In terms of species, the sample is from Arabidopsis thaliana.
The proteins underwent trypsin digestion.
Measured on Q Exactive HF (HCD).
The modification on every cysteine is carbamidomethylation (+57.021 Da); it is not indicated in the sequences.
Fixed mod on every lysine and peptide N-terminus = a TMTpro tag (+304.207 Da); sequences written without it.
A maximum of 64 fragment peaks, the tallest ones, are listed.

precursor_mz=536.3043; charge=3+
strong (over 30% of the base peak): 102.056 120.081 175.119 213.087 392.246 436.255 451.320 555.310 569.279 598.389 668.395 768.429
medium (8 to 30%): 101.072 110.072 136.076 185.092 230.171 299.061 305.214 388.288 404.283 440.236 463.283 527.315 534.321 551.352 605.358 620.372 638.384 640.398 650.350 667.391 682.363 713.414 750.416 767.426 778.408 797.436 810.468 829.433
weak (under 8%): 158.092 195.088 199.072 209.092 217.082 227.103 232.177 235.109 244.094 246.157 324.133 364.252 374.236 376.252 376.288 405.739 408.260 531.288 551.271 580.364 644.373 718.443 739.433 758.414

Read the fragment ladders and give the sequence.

In neutral form, the 3+ precursor at m/z 536.3043 has a mass of 1605.891 Da.

Starting from water plus a proton (19.018), the y series reads from the C-terminus:
y1 451.320: +432.302 = K(+304.21)
y2 598.389: +147.069 = F
y3 713.414: +115.025 = D
y4 810.468: +97.054 = P
Gap from the last y ion to MH+: 796.43 = a gap of unknown composition

b series read N-terminus first; origin at a proton (1.007):
b1 392.246: +391.239 = S with the terminal +304.21
b2 555.310: +163.064 = Y
b3 668.395: +113.085 = L/I
b4 797.436: +129.041 = E

The matching sequence is SYIEPDFK, which has a calculated mass of 1605.890 Da. The mass differences alone cannot distinguish L from I.

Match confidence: high, 99%
Identified fragments:
451.320 → y1
598.389 → y2
713.414 → y3
810.468 → y4
405.739 → y4(2+)
392.246 → b1
555.310 → b2
668.395 → b3
797.436 → b4
364.252 → a1
527.315 → a2
640.398 → a3
185.092 → int. PD-CO
209.092 → int. EP-H2O
213.087 → int. PD
227.103 → int. EP
102.056 → imm. E
120.081 → imm. F
136.076 → imm. Y
305.214 → cleaved tag
Probably co-isolated: MVDQFIEGHAR, charge 3, m/z 536.28; its peaks: y1 175.119, y2 246.157, y4 440.236, y5 569.279, b3 650.350, y6 682.363, b4 778.408, y7 829.433